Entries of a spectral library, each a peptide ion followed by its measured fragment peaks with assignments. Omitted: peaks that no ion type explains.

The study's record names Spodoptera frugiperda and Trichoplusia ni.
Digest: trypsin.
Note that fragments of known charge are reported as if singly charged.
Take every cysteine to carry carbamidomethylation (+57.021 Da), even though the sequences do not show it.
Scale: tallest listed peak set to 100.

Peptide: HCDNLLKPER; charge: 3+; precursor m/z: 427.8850
110.071 100 Imm-H
158.092 6 y1-NH3
175.119 72 y1
201.109 6 y3++
227.102 8 PE internal
276.064 6 CD internal
298.095 14 b2
384.186 12 y3-NH3
390.107 12 CDN internal
395.113 7 b3-H2O
401.214 81 y3
413.123 6 b3
527.166 45 b4
529.309 42 y4
612.253 16 a5
640.249 27 b5
642.392 20 y5
Assignment confidence: firm, 99%